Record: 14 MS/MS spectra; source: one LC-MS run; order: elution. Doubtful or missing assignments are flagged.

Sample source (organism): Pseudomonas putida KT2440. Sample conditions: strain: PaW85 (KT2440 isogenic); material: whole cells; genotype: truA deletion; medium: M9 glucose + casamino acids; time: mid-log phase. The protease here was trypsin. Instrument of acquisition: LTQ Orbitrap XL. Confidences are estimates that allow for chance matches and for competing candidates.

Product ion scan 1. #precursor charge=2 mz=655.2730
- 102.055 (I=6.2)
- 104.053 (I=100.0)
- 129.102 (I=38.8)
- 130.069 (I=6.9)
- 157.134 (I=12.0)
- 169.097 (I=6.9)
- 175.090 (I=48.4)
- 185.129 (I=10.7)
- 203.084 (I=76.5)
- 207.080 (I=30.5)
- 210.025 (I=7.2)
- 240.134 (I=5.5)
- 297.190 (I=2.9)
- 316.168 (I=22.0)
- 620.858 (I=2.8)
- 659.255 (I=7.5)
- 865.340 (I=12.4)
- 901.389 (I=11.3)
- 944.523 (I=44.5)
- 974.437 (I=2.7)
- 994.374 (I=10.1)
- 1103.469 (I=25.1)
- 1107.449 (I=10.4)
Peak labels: 102.055 is immonium E, 104.053 is immonium M, 157.134 is int AL-CO, 175.090 is a2, 185.129 is int AL, 203.084 is b2, 207.080 is y2, 316.168 is b3, 865.340 is y8, 974.437 is b9, 994.374 is y9, 1103.469 is b10, 1107.449 is y10
Potential peptides: {"MALEGKDDNEMG": "strong"}
PTMs: none | Molecular formula: C51H84N14O22S2 | Calculated mass: 1308.5326 Da | Precursor mass error: -0.9 ppm | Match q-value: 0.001

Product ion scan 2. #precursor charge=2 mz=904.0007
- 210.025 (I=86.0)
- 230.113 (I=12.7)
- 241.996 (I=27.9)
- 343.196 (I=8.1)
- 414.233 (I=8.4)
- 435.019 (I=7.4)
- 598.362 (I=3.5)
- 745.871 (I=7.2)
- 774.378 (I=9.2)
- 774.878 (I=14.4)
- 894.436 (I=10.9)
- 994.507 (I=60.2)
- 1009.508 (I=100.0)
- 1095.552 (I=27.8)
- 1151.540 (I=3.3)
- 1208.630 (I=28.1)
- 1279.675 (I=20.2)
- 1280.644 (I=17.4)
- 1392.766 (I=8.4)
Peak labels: 230.113 is b2, 343.196 is b3, 414.233 is b4, 598.362 is b6, 994.507 is y9, 1095.552 is y10, 1208.630 is y11, 1279.675 is y12, 1392.766 is y13
Potential peptides: {"TQLALALTPSSSPVHQR as its M+1 isotope": "strong"}
PTMs: none | Molecular formula: C78H132N24O25 | Calculated mass: 1804.9795 Da | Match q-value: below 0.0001

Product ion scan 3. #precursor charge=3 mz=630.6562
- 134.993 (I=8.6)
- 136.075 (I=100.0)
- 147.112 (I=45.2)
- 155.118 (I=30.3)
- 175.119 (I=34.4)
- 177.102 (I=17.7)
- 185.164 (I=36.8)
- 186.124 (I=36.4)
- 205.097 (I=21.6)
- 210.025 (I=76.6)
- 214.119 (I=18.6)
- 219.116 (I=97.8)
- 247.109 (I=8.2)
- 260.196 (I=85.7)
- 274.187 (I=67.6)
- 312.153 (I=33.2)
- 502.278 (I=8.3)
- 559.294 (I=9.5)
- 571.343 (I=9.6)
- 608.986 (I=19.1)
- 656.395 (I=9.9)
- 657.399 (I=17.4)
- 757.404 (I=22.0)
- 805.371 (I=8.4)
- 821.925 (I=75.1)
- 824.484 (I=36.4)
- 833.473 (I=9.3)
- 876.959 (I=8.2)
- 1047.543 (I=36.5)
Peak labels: 147.112 is y1, 219.116 is a2, 247.109 is b2, 260.196 is y2, 312.153 is b3-CH4SO, 571.343 is y5, 608.986 is precursor-CH4SO+++, 757.404 is y13++, 821.925 is y14++
Potential peptides: {"M[Oxidation]VEMLNRGEELPVDLK as its M+1 isotope": "strong"}
PTMs: oxidation on M1 | Molecular formula: C80H137N21O27S2 | Calculated mass: 1887.9434 Da | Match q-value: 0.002

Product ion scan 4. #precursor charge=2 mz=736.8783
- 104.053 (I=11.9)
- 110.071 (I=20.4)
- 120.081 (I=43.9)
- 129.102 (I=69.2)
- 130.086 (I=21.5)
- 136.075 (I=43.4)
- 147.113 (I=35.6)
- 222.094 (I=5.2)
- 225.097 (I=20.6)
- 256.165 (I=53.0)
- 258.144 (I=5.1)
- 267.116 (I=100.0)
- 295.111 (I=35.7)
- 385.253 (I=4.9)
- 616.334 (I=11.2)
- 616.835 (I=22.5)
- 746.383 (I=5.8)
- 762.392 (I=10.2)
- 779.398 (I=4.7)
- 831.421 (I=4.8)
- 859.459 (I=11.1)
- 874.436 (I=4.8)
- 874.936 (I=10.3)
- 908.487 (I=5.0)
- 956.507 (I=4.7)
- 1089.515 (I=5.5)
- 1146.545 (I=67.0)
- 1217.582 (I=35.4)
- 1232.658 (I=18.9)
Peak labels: 104.053 is immonium M, 256.165 is b3, 385.253 is y3, 746.383 is y6, 859.459 is y7, 1089.515 is y9, 1146.545 is y10, 1217.582 is y11
Potential peptides: {"AALAGN[Deamidated]DLTEMPIR": "moderate"}

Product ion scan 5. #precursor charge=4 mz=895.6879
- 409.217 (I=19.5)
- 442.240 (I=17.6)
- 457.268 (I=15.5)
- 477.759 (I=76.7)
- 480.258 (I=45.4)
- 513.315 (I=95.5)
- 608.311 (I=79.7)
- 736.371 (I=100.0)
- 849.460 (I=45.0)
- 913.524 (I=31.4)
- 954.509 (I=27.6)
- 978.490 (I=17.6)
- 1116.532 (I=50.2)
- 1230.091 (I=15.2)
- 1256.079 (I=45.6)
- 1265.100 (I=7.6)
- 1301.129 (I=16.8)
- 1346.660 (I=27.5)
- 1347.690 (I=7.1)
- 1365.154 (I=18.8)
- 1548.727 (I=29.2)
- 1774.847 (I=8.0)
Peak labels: 409.217 is y3, 442.240 is b8++, 477.759 is b9++, 480.258 is y4, 608.311 is y5, 736.371 is y6, 849.460 is y7, 954.509 is b9, 978.490 is y8, 1116.532 is b20++, 1256.079 is y22++, 1265.100 is b23++, 1346.660 is y12, 1365.154 is b25++
Potential peptides: {"ELAHPHVVAIGETGLDYHYEPEAAELQQASFR as its M+2 isotope": "strong"}
PTMs: none | Molecular formula: C160H237N43O51 | Calculated mass: 3576.7274 Da | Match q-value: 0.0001

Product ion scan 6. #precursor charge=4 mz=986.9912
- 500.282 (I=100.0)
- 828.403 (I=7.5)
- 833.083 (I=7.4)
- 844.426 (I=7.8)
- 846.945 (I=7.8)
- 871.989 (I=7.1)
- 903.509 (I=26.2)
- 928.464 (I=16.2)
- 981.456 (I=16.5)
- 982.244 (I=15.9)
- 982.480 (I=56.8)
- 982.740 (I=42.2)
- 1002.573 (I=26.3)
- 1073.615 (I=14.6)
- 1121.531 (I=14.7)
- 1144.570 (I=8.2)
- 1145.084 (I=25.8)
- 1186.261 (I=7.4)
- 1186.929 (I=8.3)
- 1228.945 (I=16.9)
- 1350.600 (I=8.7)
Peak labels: 828.403 is b14++, 846.945 is y14++, 903.509 is y7, 928.464 is y15++, 982.244 is precursor-NH3++++, 1002.573 is y8, 1073.615 is y9, 1144.570 is y19++
Potential peptides: {"MKQTQYVAREPDAHGFIDYPQQEHAVWNTLITR as its M+2 isotope": "weak"}

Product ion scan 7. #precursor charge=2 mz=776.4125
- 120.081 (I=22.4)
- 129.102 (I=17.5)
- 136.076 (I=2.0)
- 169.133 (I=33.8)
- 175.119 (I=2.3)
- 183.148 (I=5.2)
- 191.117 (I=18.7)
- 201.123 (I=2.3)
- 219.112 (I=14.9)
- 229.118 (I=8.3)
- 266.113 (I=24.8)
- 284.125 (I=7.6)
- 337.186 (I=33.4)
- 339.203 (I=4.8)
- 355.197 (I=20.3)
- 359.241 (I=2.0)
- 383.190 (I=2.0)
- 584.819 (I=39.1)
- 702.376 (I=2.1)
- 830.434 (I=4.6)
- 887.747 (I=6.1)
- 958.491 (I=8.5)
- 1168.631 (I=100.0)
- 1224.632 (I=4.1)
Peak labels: 175.119 is y1, 201.123 is int VE-CO, 229.118 is int VE, 266.113 is b3-H2O, 284.125 is b3, 339.203 is int PLQ, 355.197 is a4, 359.241 is y3, 383.190 is b4, 584.819 is y10++, 702.376 is y6, 830.434 is y7, 958.491 is y8, 1168.631 is y10
Potential peptides: {"EGPVPLQQVEDLAR as its M+1 isotope": "very strong"}
PTMs: none | Molecular formula: C67H111N19O23 | Calculated mass: 1549.8100 Da | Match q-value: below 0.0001

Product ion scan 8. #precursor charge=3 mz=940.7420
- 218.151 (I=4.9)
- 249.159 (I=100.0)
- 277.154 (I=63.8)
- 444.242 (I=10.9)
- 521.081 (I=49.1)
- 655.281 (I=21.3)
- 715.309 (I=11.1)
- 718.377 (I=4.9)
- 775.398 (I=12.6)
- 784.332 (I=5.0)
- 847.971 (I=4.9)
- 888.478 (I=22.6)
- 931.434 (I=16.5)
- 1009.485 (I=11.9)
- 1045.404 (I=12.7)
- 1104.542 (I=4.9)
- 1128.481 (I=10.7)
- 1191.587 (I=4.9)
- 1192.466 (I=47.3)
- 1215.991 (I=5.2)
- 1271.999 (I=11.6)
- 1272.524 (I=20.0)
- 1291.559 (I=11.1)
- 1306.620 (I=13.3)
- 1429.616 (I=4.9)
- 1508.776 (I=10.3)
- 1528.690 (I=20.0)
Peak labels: 218.151 is y2, 249.159 is a2, 277.154 is b2, 655.281 is y6, 715.309 is b13++, 784.332 is y7, 1045.404 is y9, 1128.481 is y10-CH4SO, 1192.466 is y10, 1291.559 is y11, 1429.616 is b13, 1528.690 is b14
Potential peptides: {"YLIGDDEHGWGEGVVFNM[Oxidation]EGGC[Carbamidomethyl]YAK as its M+1 isotope": "strong"}
PTMs: oxidation on M18 and carbamidomethylation on C22 | Molecular formula: C124H175N31O41S2 | Calculated mass: 2818.2003 Da | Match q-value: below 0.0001

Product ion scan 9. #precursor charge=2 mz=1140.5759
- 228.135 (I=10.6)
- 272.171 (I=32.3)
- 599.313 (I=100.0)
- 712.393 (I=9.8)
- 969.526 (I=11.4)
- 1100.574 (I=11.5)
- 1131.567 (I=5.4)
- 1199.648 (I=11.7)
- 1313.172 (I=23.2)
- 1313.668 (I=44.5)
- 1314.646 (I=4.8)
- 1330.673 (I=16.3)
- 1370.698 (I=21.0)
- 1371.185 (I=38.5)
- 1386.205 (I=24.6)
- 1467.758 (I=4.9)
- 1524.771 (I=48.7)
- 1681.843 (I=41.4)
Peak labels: 228.135 is int GVA, 272.171 is y2, 599.313 is y5, 712.393 is y6, 969.526 is y9, 1100.574 is y10, 1131.567 is precursor-H2O++, 1199.648 is y11, 1313.668 is y12-NH3, 1330.673 is y12, 1467.758 is y13, 1524.771 is y14, 1681.843 is b17
Potential peptides: {"SGVAAEQIGHMVMGTVIPTEPR": "strong"}
PTMs: none | Molecular formula: C97H162N28O31S2 | Calculated mass: 2279.1402 Da | Precursor mass error: -1.3 ppm

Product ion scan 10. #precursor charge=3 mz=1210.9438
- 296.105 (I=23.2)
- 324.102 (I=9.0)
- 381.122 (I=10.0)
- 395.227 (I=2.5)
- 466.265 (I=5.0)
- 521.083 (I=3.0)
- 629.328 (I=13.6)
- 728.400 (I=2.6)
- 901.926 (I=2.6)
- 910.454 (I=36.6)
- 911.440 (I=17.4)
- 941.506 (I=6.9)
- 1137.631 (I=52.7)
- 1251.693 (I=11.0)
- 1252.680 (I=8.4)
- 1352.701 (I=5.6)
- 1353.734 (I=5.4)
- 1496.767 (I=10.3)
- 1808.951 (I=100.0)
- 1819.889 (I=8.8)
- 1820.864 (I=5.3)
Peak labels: 1352.701 is b13
Potential peptides: {"LLLVRAEDAADNAPSVSPETPVGDALELLDEHDR as its M+3 isotope": "weak"}

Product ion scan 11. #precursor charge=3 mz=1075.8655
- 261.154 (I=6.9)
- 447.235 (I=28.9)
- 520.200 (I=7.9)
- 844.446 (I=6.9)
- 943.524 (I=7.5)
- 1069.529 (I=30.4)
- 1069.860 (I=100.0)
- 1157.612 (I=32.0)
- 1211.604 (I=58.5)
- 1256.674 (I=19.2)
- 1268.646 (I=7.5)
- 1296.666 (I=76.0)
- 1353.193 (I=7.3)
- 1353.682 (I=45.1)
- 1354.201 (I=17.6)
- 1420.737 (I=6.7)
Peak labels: 261.154 is y2, 447.235 is y3, 520.200 is b4, 1069.529 is precursor-H2O+++, 1069.860 is precursor-NH3+++, 1211.604 is y22++, 1296.666 is y24++, 1353.193 is y25++
Potential peptides: {"QDFELGLGSLEHELPRDDSGLDIAGIWNK as its M+1 isotope": "weak"}

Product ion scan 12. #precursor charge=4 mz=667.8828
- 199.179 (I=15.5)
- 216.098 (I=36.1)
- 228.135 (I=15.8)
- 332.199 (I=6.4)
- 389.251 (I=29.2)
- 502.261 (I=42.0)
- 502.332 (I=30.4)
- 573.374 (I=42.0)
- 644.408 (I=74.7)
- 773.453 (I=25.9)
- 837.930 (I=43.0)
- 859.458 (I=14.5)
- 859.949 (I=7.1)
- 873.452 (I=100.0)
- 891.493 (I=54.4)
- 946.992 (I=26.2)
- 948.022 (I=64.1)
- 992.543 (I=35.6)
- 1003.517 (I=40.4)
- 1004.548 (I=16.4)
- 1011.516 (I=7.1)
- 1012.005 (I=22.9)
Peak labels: 216.098 is b3, 332.199 is int ALF, 773.453 is b8, 891.493 is y16++, 948.022 is y17++
Potential peptides: {"SGALFALILGDDELAKQEIGLKPLR as its M+1 isotope": "weak"}

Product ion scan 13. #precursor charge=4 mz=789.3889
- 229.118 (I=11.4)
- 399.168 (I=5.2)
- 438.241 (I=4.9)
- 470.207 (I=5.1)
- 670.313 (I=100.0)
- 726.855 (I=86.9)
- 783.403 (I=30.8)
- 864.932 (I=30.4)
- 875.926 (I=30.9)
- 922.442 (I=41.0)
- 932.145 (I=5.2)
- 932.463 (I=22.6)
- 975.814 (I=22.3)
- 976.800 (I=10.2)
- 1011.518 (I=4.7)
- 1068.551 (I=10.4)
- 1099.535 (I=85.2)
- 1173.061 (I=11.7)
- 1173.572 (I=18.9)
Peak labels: 229.118 is b2, 399.168 is b4-H2O, 438.241 is y8++, 470.207 is b5-H2O, 670.313 is y12++, 726.855 is y13++, 783.403 is y14++, 864.932 is y15++, 922.442 is y16++, 932.145 is y26+++, 975.814 is y27+++, 1099.535 is y20++, 1173.061 is y21++, 1173.572 is y21++ iso1
Potential peptides: {"EVMGAIAHFPGTVDYILGEYDRVTTEGGR as its M+1 isotope": "moderate", "EVMGAIAHFPGTVDYIISEYDRVTAEGGR as its M+1 isotope": "very weak"}
More than one peptide fits the precursor and some of the fragments.

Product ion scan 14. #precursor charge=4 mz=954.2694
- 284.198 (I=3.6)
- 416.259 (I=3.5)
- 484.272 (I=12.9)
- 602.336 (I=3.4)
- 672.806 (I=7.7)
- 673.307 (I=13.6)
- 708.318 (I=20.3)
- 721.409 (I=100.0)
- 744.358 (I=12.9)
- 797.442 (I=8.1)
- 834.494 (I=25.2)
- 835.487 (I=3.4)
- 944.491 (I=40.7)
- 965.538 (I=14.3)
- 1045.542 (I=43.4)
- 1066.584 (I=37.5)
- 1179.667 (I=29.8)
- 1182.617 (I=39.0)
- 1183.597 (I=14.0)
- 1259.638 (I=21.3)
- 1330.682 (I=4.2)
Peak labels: 284.198 is b3, 484.272 is b5, 721.409 is y7, 797.442 is b8, 834.494 is y8, 965.538 is y9, 1066.584 is y10, 1179.667 is y11
Potential peptides: {"AVLAELAELGGQISPSPKDAAANSELVITMLPAAAHVR as its M+3 isotope": "weak"}